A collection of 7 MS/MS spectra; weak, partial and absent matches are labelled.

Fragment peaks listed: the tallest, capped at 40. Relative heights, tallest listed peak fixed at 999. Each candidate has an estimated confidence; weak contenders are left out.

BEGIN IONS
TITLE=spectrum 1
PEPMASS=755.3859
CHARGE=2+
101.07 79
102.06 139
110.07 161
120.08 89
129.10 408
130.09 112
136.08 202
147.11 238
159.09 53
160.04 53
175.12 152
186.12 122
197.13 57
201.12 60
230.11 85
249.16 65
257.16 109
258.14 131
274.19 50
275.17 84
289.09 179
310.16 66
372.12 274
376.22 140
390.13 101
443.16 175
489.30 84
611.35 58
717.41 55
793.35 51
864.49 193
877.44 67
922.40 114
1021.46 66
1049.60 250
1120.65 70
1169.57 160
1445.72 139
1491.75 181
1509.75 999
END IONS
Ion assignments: y1 (147.11) | y2 (275.17) | y3 (376.22) | y4 (489.30) | y6 (717.41) | y7 (864.49) | y9 (1049.60) | y10 (1120.65) | y11++ (611.35) | b1 (160.04) | b2 (289.09) | b3 (390.13) | b7 (793.35) | b8 (922.40) | b9 (1021.46) | y1-H2O (129.10) | y1-NH3 (130.09) | y2-H2O (257.16) | y2-NH3 (258.14) | b3-H2O (372.12) | b4-H2O (443.16) | GK internal (186.12) | TQ internal (230.11) | imm Q (101.07) | imm E (102.06) | imm F (120.08)
Call: [Formyl]-METAGKFEVLTQK (0.90)
Elemental formula: C66H108N16O22S; Source protein: Variant surface glycoprotein MITAT 1.2 (P26332)

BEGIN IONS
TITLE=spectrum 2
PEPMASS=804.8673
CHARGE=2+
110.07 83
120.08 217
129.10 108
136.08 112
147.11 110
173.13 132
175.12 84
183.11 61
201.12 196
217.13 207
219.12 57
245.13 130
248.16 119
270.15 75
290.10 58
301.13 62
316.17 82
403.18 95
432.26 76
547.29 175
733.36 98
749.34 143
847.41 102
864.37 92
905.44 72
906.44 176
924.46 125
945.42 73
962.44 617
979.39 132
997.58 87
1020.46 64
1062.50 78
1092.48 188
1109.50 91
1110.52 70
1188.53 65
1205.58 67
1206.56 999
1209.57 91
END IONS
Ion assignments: y1 (147.11) | y2 (248.16) | y6 (733.36) | y7 (847.41) | y8 (962.44) | y9 (1109.50) | y10 (1206.56) | b2 (201.12) | b4 (403.18) | y1-H2O (129.10) | y9-NH3 (1092.48) | b2-H2O (183.11) | b3-H2O (270.15) | a2 (173.13) | PF-CO internal (217.13) | PF internal (245.13) | SSD internal (290.10) | NW internal (301.13) | imm F (120.08)
Call: LSSDPFN[Deamidated]NNANWTK (0.90); else LSSDPFNN[Deamidated]NANWTK (0.10)
Elemental formula: C70H101N19O25; Source protein: 60S ribosomal protein L28, putative (Tb11.02.4050, Q385E9)

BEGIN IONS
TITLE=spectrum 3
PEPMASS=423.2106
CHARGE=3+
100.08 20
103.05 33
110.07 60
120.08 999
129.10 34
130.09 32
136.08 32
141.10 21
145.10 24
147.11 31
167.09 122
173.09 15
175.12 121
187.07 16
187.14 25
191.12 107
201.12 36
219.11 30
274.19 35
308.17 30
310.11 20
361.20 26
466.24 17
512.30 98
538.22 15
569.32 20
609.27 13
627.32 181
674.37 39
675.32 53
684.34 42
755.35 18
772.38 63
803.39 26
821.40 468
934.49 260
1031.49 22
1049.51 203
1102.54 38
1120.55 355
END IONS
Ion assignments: y1 (175.12) | y2 (274.19) | y4 (512.30) | y5 (627.32) | y6 (821.40) | y7 (934.49) | y8 (1049.51) | y9 (1120.55) | b2 (219.11) | y6-H2O (803.39) | y9-H2O (1102.54) | a2 (191.12) | AD internal (187.07) | LH[Carbamidomethyl] internal (308.17) | H[Carbamidomethyl]D internal (310.11) | DLH[Carbamidomethyl]D internal (538.22) | imm H (110.07) | imm F (120.08)
Call: FADLH[Carbamidomethyl]DTHVR (0.55); else FADLHDTH[Carbamidomethyl]VR (0.15)

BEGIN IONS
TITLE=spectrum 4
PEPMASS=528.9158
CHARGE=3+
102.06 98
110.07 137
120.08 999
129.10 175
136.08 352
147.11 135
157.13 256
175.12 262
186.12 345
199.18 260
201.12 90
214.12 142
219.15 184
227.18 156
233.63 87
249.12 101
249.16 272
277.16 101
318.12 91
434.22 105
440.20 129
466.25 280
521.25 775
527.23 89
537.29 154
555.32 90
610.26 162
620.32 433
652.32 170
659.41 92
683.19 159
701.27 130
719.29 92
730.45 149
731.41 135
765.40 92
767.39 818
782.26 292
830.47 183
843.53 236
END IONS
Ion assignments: y1 (175.12) | y3 (434.22) | y4 (521.25) | y5 (620.32) | y6 (767.39) | b6 (719.29) | y2-NH3 (318.12) | b4-H2O (440.20) | b6-H2O (701.27) | TV internal (201.12) | imm F (120.08)
Call: C[Propionamide]PSVC[Carbamidomethyl]TVFVSVC[Carbamidomethyl]R (0.70)

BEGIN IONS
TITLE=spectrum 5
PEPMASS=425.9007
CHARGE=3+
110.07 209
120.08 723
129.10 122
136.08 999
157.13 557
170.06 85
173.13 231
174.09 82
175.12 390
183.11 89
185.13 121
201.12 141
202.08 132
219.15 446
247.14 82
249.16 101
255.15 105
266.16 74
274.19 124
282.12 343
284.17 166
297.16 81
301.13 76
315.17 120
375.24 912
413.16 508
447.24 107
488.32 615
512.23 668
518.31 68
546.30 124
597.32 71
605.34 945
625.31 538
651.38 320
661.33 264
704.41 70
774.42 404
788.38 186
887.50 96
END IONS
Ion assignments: y1 (175.12) | y2 (274.19) | y3 (375.24) | y4 (488.32) | y5 (651.38) | b2 (282.12) | b3 (413.16) | b4 (512.23) | b5 (625.31) | b6 (788.38) | a5 (597.32) | TV-CO internal (173.13) | TV-H2O internal (183.11) | TV internal (201.12) | imm H (110.07) | imm Y (136.08)
Call: SH[Carbamidomethyl]MVLYITVR (0.65); else [Carbamidomethyl]-SHMVLYITVR (0.10)

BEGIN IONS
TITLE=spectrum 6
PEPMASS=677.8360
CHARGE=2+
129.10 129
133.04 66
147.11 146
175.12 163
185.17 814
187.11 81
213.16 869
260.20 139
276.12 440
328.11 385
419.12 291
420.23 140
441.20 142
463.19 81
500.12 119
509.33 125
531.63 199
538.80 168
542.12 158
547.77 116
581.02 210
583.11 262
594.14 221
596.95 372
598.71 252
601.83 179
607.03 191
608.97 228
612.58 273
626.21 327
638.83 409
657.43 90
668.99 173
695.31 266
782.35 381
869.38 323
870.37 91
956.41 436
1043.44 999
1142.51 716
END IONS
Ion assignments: y1 (175.12) | y7 (695.31) | y8 (782.35) | y9 (869.38) | y10 (956.41) | y11 (1043.44) | y12 (1142.51) | b2 (213.16) | y4-NH3 (463.19) | a2 (185.17) | VS internal (187.11)
Call: VIVSSSSGASAAM[Dioxidation]R (0.85)
Elemental formula: C53H95N17O22S; Source protein: Acetyl-CoA carboxylase, putative (Tb08.10K10.720, Q57YR7)

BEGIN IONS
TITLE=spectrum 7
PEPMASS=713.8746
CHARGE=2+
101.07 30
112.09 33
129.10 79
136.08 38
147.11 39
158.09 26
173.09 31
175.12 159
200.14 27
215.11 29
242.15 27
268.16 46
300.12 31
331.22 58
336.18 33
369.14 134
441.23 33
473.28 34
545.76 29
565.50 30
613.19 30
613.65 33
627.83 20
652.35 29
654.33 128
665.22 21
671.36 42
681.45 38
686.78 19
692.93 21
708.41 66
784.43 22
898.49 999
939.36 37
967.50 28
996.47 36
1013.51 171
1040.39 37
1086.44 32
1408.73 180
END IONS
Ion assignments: y1 (175.12) | y2 (331.22) | y5 (671.36) | y6 (784.43) | y7 (898.49) | y8 (1013.51) | y10++ (627.83) | b2 (173.09) | b9 (967.50) | y1-NH3 (158.09) | y5-NH3 (654.33) | y7-NH3++ (441.23) | y8-NH3 (996.47) | b3-H2O (268.16) | LQ internal (242.15) | imm Q (101.07) | imm R-NH3 (112.09)
Call: ATLQN[Deamidated]NLPNERR (0.98)
Elemental formula: C58H99N21O21; Source protein: Glyceraldehyde-3-phosphate dehydrogenase, glycosomal (P22512)

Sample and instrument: The biological material was derived from Trypanosoma brucei. BioID streptavidin enrichment; short SDS-PAGE single band, reduction, alkylation, in-gel trypsin digest; nanoLC C18 108 min gradient on Q Exactive, positive mode, top-12 data-dependent HCD. Proteolysis: trypsin. The mass spectrometer was Q Exactive. Note that fragments of known charge are reported as if singly charged.